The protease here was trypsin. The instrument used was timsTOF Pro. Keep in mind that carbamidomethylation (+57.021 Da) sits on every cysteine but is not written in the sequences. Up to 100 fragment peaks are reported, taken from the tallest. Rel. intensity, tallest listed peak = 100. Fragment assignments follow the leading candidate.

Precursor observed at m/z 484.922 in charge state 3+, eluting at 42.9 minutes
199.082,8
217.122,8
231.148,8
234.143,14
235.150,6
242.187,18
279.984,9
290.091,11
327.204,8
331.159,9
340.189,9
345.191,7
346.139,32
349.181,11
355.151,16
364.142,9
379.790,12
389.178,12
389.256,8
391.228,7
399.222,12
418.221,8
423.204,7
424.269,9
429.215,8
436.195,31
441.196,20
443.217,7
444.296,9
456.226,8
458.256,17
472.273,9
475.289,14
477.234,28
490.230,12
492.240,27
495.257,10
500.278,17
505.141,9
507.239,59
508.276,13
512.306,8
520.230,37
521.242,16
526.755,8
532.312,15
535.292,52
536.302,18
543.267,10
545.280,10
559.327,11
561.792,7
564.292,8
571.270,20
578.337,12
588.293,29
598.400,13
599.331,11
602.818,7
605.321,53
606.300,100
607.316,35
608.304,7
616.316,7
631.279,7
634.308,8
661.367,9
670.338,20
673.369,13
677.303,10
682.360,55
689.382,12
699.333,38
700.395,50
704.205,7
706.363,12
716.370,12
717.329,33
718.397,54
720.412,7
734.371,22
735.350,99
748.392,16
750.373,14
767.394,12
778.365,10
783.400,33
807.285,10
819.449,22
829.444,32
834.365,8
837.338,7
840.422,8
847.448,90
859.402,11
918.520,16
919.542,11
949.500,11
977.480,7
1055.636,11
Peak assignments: 234.143 = y2 +SK | 436.195 = y4 +SD | 507.239 = y5 +A | 606.300 = y6 +V | 735.350 = y7 +E | 670.338 = y12 2+ | 242.187 = b2 +IK | 458.256 = b4 +DT | 605.321 = b5 +F | 718.397 = b6 +L | 847.448 = b7 +E | 217.122 = y2-NH3 | 331.159 = y3-H2O | 717.329 = y7-H2O | 977.480 = y9-H2O | 340.189 = b3-NH3 | 588.293 = b5-NH3 | 700.395 = b6-H2O | 829.444 = b7-H2O | 500.278 = b9-H2O 2+ | 819.449 = a7 | 477.234 = int(DTFL) | 492.240 = int(KDTF)
Top hit: IKDTFLEVASDSK (almost certain, 99%)
Theoretical neutral mass: 1451.7508 Da; Explained intensity: 45%; Bond coverage: 9 of 12; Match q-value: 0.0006; Precursor neutral mass: 1451.744 Da; Residues the ladder does not order: D3-T4, S10-D11, S12-K13